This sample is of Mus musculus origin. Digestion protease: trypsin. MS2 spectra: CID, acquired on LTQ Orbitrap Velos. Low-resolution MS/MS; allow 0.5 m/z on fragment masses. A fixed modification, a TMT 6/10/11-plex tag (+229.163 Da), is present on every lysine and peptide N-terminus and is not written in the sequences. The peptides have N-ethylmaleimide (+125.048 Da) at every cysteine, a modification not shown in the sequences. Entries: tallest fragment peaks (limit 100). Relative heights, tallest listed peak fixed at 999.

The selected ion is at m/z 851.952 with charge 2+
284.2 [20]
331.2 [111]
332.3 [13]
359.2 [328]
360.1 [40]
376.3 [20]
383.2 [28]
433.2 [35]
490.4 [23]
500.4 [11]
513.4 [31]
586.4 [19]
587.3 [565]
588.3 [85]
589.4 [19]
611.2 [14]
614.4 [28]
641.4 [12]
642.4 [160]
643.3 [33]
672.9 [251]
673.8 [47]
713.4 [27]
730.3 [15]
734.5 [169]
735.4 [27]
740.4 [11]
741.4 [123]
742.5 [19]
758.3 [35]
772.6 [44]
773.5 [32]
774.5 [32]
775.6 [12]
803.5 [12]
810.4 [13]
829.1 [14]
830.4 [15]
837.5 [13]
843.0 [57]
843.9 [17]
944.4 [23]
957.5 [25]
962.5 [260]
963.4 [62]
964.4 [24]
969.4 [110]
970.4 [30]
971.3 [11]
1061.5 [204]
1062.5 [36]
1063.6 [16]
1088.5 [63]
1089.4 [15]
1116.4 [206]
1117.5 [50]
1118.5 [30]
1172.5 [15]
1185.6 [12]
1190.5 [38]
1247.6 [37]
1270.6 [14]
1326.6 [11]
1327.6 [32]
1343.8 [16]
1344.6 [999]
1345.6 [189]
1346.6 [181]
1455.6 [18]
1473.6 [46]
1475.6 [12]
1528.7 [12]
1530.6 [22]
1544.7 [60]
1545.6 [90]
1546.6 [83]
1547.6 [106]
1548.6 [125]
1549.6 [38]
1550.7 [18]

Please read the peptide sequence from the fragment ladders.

The precursor, m/z 851.952 with charge state 2+, has neutral mass 1701.889 Da.

The y series goes from the C-terminus, and its starting value is water plus a proton (19.018):
y1 376.3: +357.3 = K(+229.16)
y2 433.2: +56.9 = G
y3 490.4: +57.2 = G
y4 587.3: +96.9 = P
y5 734.5: +147.2 = F
y6 962.5: +228.0 = C(+125.05)
y7 1061.5: +99.0 = V
y8 1190.5: +129.0 = E
y9 1247.6: +57.1 = G
y10 1344.6: +97.0 = P
Remaining mass between the last y ion and MH+: 358.3 = E with the terminal +229.16

From the N-terminus, the b series, with one proton (1.007) as its origin:
b1 359.2: +358.2 = E with the terminal +229.16
b3 513.4: +154.2 = a gap that fits G + P (order open)
b4 642.4: +129.0 = E
b5 741.4: +99.0 = V
b6 969.4: +228.0 = C(+125.05)
b7 1116.4: +147.0 = F
b9 1270.6: +154.2 = a gap that fits G + P (order open)
Last b ion to MH+ minus water: 414.3 = a gap that fits C(+125.05) + W, or G + K(+229.16) (order open)

matched_peptide = EPGEVCFPGGK; calculated_mass = 1701.880 Da.

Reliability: 99%
What each peak is:
  1344.6 y10
  587.3 y4
  359.2 b1
  962.5 y6
  672.9 y10 2+
  1116.4 b7
  1061.5 y7
  1345.6 y10 M+1
  734.5 y5
  642.4 b4
  741.4 b5
  331.2 a1
  969.4 b6
  588.3 y4 M+1
  1088.5 a7
  963.4 y6 M+1
  843.0 prec-H2O 2+
  1117.5 b7 M+1
  360.1 b1 M+1
  1190.5 y8
  1247.6 y9
  1062.5 y7 M+1
  433.2 y2
  643.3 b4 M+1
  513.4 b3
  970.4 b6 M+1
  614.4 a4
  713.4 a5
  735.4 y5 M+1
  490.4 y3
  944.4 y6-H2O
  376.3 y1
  742.5 b5 M+1
  1270.6 b9